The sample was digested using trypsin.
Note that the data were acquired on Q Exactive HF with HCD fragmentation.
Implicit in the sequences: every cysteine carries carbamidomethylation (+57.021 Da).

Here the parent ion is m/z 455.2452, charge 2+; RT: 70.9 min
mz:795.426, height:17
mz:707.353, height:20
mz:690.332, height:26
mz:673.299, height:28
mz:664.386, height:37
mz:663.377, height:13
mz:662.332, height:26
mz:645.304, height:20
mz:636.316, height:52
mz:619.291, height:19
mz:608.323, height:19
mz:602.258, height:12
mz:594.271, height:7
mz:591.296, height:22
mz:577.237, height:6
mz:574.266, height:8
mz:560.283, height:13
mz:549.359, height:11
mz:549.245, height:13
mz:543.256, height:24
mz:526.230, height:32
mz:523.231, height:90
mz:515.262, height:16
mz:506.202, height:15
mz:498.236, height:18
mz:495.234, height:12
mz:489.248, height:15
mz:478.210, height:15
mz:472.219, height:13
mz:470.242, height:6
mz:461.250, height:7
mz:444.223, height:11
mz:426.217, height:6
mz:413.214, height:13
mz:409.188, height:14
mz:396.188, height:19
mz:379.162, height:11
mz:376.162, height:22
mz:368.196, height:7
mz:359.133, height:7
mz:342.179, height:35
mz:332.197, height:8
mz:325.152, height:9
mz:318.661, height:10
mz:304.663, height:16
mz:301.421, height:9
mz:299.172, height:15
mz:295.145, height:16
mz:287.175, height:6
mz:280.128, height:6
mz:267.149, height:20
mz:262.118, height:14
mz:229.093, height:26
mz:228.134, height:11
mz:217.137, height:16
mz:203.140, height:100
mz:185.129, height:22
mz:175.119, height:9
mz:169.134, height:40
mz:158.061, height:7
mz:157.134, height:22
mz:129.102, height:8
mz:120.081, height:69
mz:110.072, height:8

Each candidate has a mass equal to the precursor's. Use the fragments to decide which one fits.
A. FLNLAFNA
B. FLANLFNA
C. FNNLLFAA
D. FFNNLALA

Answer: D
Counting the matched b and y ions gives 0 for A, 1 for B, 3 for C and 6 for D.

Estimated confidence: highly likely
Fragment assignments: Imm-F 120.081 | y2-H2O+ 185.129 | y2+ 203.140 | a2+ 267.149 | b2+ 295.145 | internal NLA 299.172 | internal NNL 342.179 | internal FNN 376.162 | b3+ 409.188 | internal NNLA 413.214 | internal FNNL 489.248 | a4+ 495.234 | b4-NH3+ 506.202 | b4+ 523.231 | a5+ 608.323 | b5-NH3+ 619.291 | b5+ 636.316 | b6-NH3+ 690.332 | b6+ 707.353